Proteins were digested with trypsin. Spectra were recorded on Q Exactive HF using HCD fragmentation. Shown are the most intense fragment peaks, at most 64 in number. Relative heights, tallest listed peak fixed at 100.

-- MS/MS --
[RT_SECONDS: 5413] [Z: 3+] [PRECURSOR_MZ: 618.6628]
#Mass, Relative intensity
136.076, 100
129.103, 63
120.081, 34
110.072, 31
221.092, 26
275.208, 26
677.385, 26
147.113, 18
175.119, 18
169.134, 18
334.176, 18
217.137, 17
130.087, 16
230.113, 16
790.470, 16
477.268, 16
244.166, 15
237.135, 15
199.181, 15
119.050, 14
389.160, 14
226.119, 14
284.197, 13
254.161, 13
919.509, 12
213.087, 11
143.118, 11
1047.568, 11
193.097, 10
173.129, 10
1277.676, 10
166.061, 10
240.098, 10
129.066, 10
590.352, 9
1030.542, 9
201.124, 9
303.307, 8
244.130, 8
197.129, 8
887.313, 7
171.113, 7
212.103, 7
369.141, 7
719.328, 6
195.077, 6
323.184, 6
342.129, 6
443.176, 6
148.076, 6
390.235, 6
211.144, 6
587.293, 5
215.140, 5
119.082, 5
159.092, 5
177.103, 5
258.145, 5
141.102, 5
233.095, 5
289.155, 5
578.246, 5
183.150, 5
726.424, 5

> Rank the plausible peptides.
YGILMTQQELSLSDKK (firm, 99%)

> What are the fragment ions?
| m/z | ion |
|---|---|
| 129.10 | y1-18 |
| 130.09 | y1-17 |
| 136.08 | immonium Y |
| 147.11 | y1 |
| 193.10 | a2 |
| 221.09 | b2 |
| 275.21 | y2 |
| 284.20 | int GIL |
| 334.18 | b3 |
| 390.24 | y3 |
| 477.27 | y4 |
| 590.35 | y5 |
| 677.39 | y6 |
| 790.47 | y7 |
| 919.51 | y8 |
| 1030.54 | y9-17 |
| 1047.57 | y9 |

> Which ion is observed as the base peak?
The peak at m/z 136.076 comes from immonium Y, that is, the immonium ion of tyrosine.

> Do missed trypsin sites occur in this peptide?
1 (after K15).

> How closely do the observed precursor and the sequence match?
Using the theoretical m/z of 618.6608, one obtains an error of +3.3 ppm.

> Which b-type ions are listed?
b2 and b3.